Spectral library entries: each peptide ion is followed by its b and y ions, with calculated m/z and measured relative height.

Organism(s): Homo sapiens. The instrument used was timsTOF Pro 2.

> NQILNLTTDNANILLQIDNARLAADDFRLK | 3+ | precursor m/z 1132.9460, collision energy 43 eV
1464.781, Intensität 100 (y26²⁺)
1175.130, Intensität 83 (b21²⁺)
1351.217, Intensität 83 (y24²⁺)
356.193, Intensität 82 (b3)
1043.094, Intensität 76 (y18²⁺)
1577.865, Intensität 76 (y28²⁺)
1100.116, Intensität 71 (y19²⁺)
1407.759, Intensität 70 (y25²⁺)
696.404, Intensität 65 (b6)
678.393, Intensität 62 (y5)
469.277, Intensität 57 (b4)
583.320, Intensität 55 (b5)
797.452, Intensität 27 (b7)

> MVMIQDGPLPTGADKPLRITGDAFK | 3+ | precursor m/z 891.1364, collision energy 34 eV
1035.055, Intensität 100 (y20²⁺)
1154.095, Intensität 77 (b22²⁺)
623.369, Intensität 65 (y11²⁺)
362.157, Intensität 62 (b3)
718.326, Intensität 59 (b6)
1221.146, Intensität 53 (y23²⁺)
475.241, Intensität 52 (b4)
603.299, Intensität 51 (b5)
1099.084, Intensität 41 (y21²⁺)
365.218, Intensität 28 (y3)
985.485, Intensität 7 (b9)

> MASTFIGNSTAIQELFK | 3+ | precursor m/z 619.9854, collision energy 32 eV
407.265, Intensität 100 (y3)
1036.567, Intensität 88 (y9)
536.308, Intensität 82 (y4)
604.320, Intensität 73 (y11²⁺)
294.181, Intensität 72 (y2)
708.339, Intensität 67 (b7)
848.488, Intensität 65 (y7)
664.366, Intensität 62 (y5)
949.535, Intensität 54 (y8)
1207.632, Intensität 54 (y11)
777.451, Intensität 46 (y6)
1150.610, Intensität 46 (y10)
822.381, Intensität 30 (b8)
1322.641, Intensität 26 (b13)

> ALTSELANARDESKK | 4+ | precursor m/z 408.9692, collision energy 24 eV
502.251, Intensität 100 (b5)
674.347, Intensität 98 (y12²⁺)
286.176, Intensität 94 (b3)
509.767, Intensität 88 (y9²⁺)
566.309, Intensität 68 (y10²⁺)
630.831, Intensität 60 (y11²⁺)
1018.528, Intensität 46 (y9)
362.240, Intensität 36 (y3)

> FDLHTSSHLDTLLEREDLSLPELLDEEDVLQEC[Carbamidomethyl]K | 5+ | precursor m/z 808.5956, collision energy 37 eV
677.329, Intensität 100 (y5)
1105.540, Intensität 75 (b19²⁺)
627.791, Intensität 56 (b11²⁺)
577.267, Intensität 52 (b10²⁺)
1445.727, Intensität 50 (b25²⁺)
1005.482, Intensität 49 (b17²⁺)
564.245, Intensität 41 (y4)
776.397, Intensität 41 (y6)
614.293, Intensität 39 (b5)
1275.130, Intensität 38 (b22²⁺)
883.447, Intensität 38 (b15²⁺)
689.314, Intensität 38 (y11²⁺)
1162.082, Intensität 37 (b20²⁺)
684.333, Intensität 34 (b12²⁺)
263.103, Intensität 34 (b2)
1020.467, Intensität 32 (y8)
1632.283, Intensität 30 (b28²⁺)
1149.509, Intensität 28 (y9)
810.377, Intensität 27 (y13²⁺)
436.186, Intensität 23 (y3)
891.424, Intensität 23 (y7)
701.325, Intensität 22 (b6)
1264.536, Intensität 8 (y10)
1388.214, Intensität 3 (b24²⁺)

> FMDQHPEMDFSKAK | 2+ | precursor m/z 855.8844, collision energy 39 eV
826.413, Intensität 100 (y7)
659.261, Intensität 70 (b5)
695.372, Intensität 66 (y6)
1052.508, Intensität 42 (y9)
580.345, Intensität 38 (y5)
1131.423, Intensität 31 (b9)

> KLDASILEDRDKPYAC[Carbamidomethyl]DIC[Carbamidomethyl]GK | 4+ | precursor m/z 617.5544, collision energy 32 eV
628.828, Intensität 100 (b11²⁺)
1256.648, Intensität 81 (b11)
592.276, Intensität 73 (y5)
1113.512, Intensität 71 (y19²⁺)
858.452, Intensität 62 (b15²⁺)
1055.998, Intensität 61 (y18²⁺)
628.366, Intensität 58 (b6)
477.249, Intensität 57 (y4)
976.964, Intensität 56 (y16²⁺)
741.845, Intensität 55 (y12²⁺)
870.493, Intensität 55 (b8)
938.467, Intensität 54 (b16²⁺)
985.520, Intensität 52 (b9)
823.344, Intensität 51 (y7)
920.422, Intensität 48 (y15²⁺)
799.359, Intensität 47 (y13²⁺)
752.307, Intensität 45 (y6)
741.451, Intensität 43 (b7)
364.165, Intensität 41 (y3)
542.234, Intensität 40 (y9²⁺)
986.407, Intensität 39 (y8)
515.282, Intensität 35 (b5)
1020.480, Intensität 34 (y17²⁺)
1083.460, Intensität 28 (y9)
995.981, Intensität 25 (b17²⁺)
692.875, Intensität 5 (b12²⁺)

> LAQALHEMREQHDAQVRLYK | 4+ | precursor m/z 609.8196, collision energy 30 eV
565.309, Intensität 100 (y9²⁺)
525.779, Intensität 95 (b9²⁺)
439.266, Intensität 91 (y7²⁺)
693.860, Intensität 80 (y11²⁺)
722.859, Intensität 77 (b12²⁺)
837.431, Intensität 75 (y13²⁺)
497.308, Intensität 73 (b5)
1064.047, Intensität 64 (b18²⁺)
970.481, Intensität 62 (y15²⁺)
763.410, Intensität 59 (b7)
310.176, Intensität 58 (y2)
780.373, Intensität 58 (b13²⁺)
590.301, Intensität 55 (b10²⁺)
879.921, Intensität 53 (b15²⁺)
901.952, Intensität 51 (y14²⁺)
634.367, Intensität 51 (b6)
877.525, Intensität 50 (y7)
1307.652, Intensität 50 (b11)
579.361, Intensität 49 (y4)
384.224, Intensität 47 (b4)
654.330, Intensität 47 (b11²⁺)
1027.023, Intensität 47 (y16²⁺)
806.488, Intensität 35 (y6)
992.552, Intensität 23 (y8)
678.430, Intensität 14 (y5)
313.187, Intensität 9 (b3)
1062.542, Intensität 7 (y17²⁺)
1129.611, Intensität 6 (y9)
929.455, Intensität 6 (b16²⁺)

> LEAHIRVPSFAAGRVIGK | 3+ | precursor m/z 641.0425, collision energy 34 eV
839.997, Intensität 100 (y16²⁺)
410.245, Intensität 95 (b7²⁺)
575.822, Intensität 89 (b10²⁺)
458.772, Intensität 84 (b8²⁺)
551.822, Intensität 83 (y11²⁺)
502.288, Intensität 80 (b9²⁺)
204.134, Intensität 79 (y2)
804.478, Intensität 79 (y15²⁺)
611.341, Intensität 75 (b11²⁺)
601.356, Intensität 72 (y12²⁺)
904.518, Intensität 72 (y17²⁺)
646.859, Intensität 71 (b12²⁺)
735.949, Intensität 71 (y14²⁺)
819.484, Intensität 71 (b7)
386.245, Intensität 68 (y8²⁺)
629.409, Intensität 59 (y6)
771.484, Intensität 58 (y8)
753.420, Intensität 55 (b14²⁺)
700.446, Intensität 49 (y7)
918.552, Intensität 48 (y9)
1102.637, Intensität 39 (y11)
679.407, Intensität 35 (y13²⁺)
1003.568, Intensität 23 (b9)